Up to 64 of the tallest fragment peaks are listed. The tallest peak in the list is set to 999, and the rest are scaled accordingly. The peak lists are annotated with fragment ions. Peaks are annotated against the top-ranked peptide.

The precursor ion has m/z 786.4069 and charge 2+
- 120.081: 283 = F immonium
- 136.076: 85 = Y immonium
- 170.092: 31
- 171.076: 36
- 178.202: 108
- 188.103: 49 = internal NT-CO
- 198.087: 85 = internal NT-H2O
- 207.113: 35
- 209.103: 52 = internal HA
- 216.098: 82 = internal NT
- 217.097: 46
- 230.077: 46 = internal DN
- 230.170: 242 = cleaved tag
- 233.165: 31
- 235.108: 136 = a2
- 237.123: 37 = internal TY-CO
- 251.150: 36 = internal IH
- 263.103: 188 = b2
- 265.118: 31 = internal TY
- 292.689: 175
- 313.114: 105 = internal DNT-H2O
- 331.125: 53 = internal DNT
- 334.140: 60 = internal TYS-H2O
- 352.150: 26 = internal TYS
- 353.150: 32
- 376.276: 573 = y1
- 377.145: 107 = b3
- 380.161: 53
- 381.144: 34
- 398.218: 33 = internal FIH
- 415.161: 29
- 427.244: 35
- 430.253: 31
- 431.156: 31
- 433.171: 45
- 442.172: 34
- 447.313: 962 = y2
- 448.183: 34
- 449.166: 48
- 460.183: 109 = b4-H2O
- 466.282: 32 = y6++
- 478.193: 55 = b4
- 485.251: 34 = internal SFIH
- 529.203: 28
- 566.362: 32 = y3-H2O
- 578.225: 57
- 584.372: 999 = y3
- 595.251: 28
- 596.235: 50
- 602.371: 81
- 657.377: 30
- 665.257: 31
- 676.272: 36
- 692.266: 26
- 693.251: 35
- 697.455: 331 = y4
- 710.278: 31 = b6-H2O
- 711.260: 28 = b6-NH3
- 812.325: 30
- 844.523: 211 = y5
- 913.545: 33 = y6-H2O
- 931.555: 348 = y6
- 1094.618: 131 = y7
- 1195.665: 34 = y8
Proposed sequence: FDNTYSFIHAK[TMT6plex]
Confidence in the match: 99%
Formula: C71[13C]4H107N16[15N]O20
Calculated mass: 1570.7983 Da
Backbone bonds with an ion: 9 of 10
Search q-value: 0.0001
Taxon: Mus musculus

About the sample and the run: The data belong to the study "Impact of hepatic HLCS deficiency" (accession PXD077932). Sample source (organism): Mus musculus. Sample details: run type: fraction series; material: liver; genotype: Hlcs floxed; time: 24 h fasted; tmt mix: eGFP-injected control and iCre-injected Hlcs liver knockout; fraction: 2. Digest: trypsin. Tandem mass spectra were obtained on Orbitrap Fusion Lumos by means of HCD fragmentation.